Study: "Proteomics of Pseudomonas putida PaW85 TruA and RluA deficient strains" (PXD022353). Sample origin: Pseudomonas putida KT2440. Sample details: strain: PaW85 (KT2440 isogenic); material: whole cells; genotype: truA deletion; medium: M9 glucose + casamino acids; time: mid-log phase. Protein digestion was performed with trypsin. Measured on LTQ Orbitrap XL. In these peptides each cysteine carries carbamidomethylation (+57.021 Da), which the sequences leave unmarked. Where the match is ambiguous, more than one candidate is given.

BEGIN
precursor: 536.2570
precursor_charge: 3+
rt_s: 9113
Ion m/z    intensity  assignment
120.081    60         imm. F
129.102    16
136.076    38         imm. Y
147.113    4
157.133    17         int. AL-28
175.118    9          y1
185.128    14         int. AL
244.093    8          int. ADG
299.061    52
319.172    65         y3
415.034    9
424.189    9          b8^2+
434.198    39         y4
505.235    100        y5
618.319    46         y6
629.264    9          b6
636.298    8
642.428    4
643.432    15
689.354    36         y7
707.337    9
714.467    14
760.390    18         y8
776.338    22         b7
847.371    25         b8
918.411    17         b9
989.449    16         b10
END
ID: GHYGVDFAAALADGSR
Posterior probability: 99%
Runners-up: none
Theoretical neutral mass: 1605.7536 Da
Precursor error: -2.7 ppm
Cleavages seen: 9 of 15
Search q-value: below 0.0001
From protein: Imidazole glycerol phosphate synthase subunit HisH (hisH, Q88R44)
Residues: 169-184
Taxon: Pseudomonas putida
Order not fixed by the main ion series: G1-D6, G14-S15